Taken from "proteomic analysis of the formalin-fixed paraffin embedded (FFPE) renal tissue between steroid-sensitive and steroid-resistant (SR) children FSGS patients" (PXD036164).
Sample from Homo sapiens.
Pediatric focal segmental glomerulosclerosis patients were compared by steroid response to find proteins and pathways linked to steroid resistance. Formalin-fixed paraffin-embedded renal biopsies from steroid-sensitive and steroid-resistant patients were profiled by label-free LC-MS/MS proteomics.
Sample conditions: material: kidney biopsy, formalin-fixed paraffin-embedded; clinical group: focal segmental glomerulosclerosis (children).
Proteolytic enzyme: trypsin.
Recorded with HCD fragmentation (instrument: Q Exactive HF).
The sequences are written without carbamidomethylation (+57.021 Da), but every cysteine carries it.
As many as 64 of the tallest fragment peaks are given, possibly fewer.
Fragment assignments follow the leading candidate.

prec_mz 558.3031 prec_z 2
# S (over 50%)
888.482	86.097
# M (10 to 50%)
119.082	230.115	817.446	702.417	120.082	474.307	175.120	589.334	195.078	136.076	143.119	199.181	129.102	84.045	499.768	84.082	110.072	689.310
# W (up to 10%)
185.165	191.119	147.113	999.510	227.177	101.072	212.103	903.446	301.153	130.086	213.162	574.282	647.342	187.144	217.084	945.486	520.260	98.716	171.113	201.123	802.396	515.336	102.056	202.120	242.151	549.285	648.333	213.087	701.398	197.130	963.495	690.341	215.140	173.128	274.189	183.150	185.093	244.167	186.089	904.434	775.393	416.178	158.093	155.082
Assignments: 86.097 [imm L/I] | 175.120 [y1] | 499.768 [y9-18^2] | 689.310 [y6] | 185.165 [a2] | 999.510 [y9-17] | 903.446 [y8] | 213.162 [b2] | 574.282 [y5] | 802.396 [y7] | 158.093 [y1-17]
Candidates:
#1 VLTLDGMNPR	99%
PTMs: none | Chemical formula: C47H82N14O15S | Calculated monoisotopic mass: 1114.5805 Da | Mass error: +10.0 ppm | Explained intensity: 21% | Backbone bonds with an ion: 5 of 9 | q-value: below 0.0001 | From protein: Alanine aminotransferase 1 (GPT, P24298) | Position in protein: 20-29 | Organism: Homo sapiens | Neutral mass: 1114.592 Da